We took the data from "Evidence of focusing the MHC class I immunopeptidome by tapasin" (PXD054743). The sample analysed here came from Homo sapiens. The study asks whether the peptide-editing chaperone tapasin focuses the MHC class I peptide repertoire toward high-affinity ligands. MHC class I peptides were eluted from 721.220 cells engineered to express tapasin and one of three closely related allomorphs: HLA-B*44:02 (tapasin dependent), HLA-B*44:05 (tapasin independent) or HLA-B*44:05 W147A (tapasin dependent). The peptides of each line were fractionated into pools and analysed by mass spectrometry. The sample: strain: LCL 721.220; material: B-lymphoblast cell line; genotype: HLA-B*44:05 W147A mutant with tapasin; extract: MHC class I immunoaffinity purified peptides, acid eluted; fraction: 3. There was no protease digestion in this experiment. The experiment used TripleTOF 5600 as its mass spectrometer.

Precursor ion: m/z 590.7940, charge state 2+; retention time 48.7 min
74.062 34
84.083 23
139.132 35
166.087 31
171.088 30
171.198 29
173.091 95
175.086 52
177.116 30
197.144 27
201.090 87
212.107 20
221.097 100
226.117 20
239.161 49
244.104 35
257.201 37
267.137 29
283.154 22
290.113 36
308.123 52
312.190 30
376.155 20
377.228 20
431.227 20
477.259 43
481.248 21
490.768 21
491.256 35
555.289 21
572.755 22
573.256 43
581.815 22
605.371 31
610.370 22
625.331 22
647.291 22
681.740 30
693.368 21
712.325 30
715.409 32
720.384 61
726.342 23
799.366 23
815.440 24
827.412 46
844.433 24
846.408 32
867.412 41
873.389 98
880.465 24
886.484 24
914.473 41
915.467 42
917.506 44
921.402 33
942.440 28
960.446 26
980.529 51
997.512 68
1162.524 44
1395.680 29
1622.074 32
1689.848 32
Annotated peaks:
74.06: immonium T
84.08: immonium K-NH3
166.09: y1
173.09: a2
201.09: b2
267.14: y2
312.19: int(PLT)
376.16: int(LM[Oxidation]D)
477.26: y4
490.77: y8++
555.29: y9++
581.82: precursor-H2O++
605.37: y5
720.38: y6
867.41: y7
886.48: a8
914.47: b8
915.47: b8 13C
980.53: y8
997.51: b9-H2O
Proposed peptide: AELM[Oxidation]DKPLTF
Match confidence: 99%
PTMs: oxidation on M4 | Molecular formula: C53H85N11O17S | Calculated mass: 1179.5846 Da | Intensity explained: 36% | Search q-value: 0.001 | Protein match: Tubulinyl-Tyr carboxypeptidase 2 (VASH2, Q86V25) | Taxon: Homo sapiens | Order not shown by the fragments: P7-L8